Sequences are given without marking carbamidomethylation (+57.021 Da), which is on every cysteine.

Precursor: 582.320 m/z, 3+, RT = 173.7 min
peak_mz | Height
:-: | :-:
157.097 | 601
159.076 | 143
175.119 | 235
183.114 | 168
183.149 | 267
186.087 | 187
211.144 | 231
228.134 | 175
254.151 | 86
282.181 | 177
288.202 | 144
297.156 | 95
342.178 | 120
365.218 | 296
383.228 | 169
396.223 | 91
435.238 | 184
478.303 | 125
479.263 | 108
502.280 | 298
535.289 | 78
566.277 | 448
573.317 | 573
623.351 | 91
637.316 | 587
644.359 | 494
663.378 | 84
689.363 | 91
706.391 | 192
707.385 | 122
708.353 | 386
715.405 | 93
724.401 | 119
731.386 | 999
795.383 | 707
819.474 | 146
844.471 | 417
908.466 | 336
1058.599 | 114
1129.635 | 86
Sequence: GVANPLATILSAAMM[+15.9949]LR (highly likely, 95%)
Modified residues: oxidation on M15
Theoretical neutral mass: 1743.9375 Da
Explained intensity: 87%
Source protein: 3-isopropylmalate dehydrogenase (leuB, Q1LKH7)
Species: Cupriavidus metallidurans
Observed mass: 1743.938 Da
Peak annotations:
| m/z | ion |
|---|---|
| 157.10 | b(2)+ |
| 159.08 | internal SA |
| 175.12 | y(1)+ |
| 183.15 | internal PL-CO |
| 186.09 | internal AN |
| 211.14 | internal PL |
| 228.13 | b(3)+ |
| 282.18 | internal PLA |
| 288.20 | y(2)+ |
| 342.18 | b(4)+ |
| 383.23 | internal PLAT |
| 396.22 | internal ANPL |
| 435.24 | y(3)+ |
| 502.28 | y(9)-H2O++ |
| 535.29 | b(6)-NH3+ |
| 566.28 | y(4)+ |
| 573.32 | y(5)-CH4SO+ |
| 623.35 | b(7)+ |
| 637.32 | y(5)+ |
| 644.36 | y(6)-CH4SO+ |
| 706.39 | b(8)-H2O+ |
| 708.35 | y(6)+ |
| 724.40 | b(8)+ |
| 731.39 | y(7)-CH4SO+ |
| 795.38 | y(7)+ |
| 819.47 | b(9)-H2O+ |
| 844.47 | y(16)++ |
| 908.47 | y(8)+ |
| 1058.60 | y(10)-CH4SO+ |
| 1129.64 | y(11)-CH4SO+ |

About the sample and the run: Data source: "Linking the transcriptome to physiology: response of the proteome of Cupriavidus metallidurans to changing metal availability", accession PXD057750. Organism of origin: Cupriavidus metallidurans CH34. The sample: medium: Tris-buffered mineral salt medium with sodium gluconate. Proteins were digested with trypsin. For these measurements the instrument was Orbitrap Exploris 480 and fragmentation was done by HCD.